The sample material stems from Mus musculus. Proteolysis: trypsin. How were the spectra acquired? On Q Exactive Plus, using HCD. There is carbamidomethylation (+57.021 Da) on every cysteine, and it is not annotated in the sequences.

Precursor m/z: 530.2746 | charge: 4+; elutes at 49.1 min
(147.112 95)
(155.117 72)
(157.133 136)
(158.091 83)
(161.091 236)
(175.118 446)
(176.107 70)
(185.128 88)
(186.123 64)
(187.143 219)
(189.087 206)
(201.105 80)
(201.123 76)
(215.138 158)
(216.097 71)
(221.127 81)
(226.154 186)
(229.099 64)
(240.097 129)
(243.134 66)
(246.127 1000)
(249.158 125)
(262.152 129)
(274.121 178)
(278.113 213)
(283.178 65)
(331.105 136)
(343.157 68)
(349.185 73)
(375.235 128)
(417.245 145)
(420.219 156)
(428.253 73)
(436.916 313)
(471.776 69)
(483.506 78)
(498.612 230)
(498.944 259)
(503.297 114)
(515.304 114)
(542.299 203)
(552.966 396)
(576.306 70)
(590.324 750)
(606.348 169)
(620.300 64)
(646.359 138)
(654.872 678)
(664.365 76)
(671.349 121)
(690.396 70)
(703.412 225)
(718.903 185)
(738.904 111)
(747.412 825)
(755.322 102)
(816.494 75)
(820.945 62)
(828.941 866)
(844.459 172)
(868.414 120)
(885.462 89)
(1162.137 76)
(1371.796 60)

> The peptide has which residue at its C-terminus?
Residue: arginine (R).

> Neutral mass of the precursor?
M = (m/z − 1.00728) × 4 = 2117.069 Da.

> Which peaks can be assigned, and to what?
175.118 -> y1 +R, 417.245 -> y3 +LE, 542.299 -> y9++, 606.348 -> y10++ +K, 654.872 -> y11++ +P, 436.916 -> y11+++, 690.396 -> y12++ +A, 718.903 -> y13++ +G, 747.412 -> y14++ +G, 498.612 -> y14+++, 828.941 -> y15++ +Y, 552.966 -> y15+++, 189.087 -> b2 +ST, 158.091 -> y1-NH3, 671.349 -> y5-NH3, 646.359 -> y11-NH3++, 738.904 -> y14-NH3++, 331.105 -> b3-H2O, 161.091 -> a2, 186.123 -> internal KG, 215.138 -> internal LE-CO, 226.154 -> internal PK, 243.134 -> internal LE, 246.127 -> internal CI-CO, 274.121 -> internal CI, 278.113 -> internal YGG, 283.178 -> internal PKG, 498.944 -> y14+++ 13C

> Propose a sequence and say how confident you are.
1. STCIYGGAPKGPQIRDLER, 0.99

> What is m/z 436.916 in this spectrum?
Peak m/z 436.916 -> y11+++: the last 11 residues (PKGPQIRDLER), charge 3+.

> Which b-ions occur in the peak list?
b2.

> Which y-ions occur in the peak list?
y1, y3, y9, y10, y11, y12, y13, y14 and y15.